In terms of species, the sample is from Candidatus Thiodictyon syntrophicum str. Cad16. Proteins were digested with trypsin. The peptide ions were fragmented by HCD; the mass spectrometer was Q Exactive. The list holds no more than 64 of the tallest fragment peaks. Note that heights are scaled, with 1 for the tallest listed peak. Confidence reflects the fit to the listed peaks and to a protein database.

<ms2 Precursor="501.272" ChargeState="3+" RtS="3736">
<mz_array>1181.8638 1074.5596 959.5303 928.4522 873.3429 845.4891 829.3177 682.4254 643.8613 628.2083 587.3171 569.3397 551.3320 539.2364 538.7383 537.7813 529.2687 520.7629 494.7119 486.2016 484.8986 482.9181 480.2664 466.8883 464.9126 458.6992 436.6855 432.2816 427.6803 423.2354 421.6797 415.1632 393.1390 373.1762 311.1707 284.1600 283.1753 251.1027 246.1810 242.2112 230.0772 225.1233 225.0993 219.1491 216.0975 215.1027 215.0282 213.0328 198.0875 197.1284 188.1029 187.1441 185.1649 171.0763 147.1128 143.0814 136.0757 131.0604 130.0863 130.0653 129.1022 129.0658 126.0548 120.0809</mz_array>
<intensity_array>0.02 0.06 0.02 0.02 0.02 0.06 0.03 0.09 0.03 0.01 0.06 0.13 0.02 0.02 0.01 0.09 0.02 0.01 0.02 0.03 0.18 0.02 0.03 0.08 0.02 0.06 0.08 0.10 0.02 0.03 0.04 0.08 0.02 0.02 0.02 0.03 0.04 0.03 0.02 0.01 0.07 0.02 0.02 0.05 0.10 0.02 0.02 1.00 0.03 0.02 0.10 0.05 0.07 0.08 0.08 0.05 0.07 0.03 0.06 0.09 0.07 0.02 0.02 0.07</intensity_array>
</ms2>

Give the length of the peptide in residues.
13 residues in total.

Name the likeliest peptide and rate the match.
NTLVDNYIHSVVK
Conf.: firm, 99%

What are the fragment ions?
{"569.34": "y5", "432.28": "y4", "188.10": "a2", "216.10": "b2", "537.78": "y9 2+", "682.43": "y6", "147.11": "y1", "136.08": "imm. Y", "129.10": "y1-H2O", "845.49": "y7", "587.32": "y10 2+", "130.09": "y1-NH3", "1074.56": "y9", "643.86": "y11 2+", "480.27": "y8 2+", "423.24": "int HSVV", "198.09": "b2-H2O", "246.18": "y2", "551.33": "y5-H2O", "311.17": "b3-H2O", "393.14": "int DNY", "959.53": "y8", "529.27": "y9-NH3 2+"}

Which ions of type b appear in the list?
b2.

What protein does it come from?
Gas vesicle protein GvpN (THSYN_18695, A0A2K8UB48), residues 100 to 112; it is shared, with other genes numbering 1.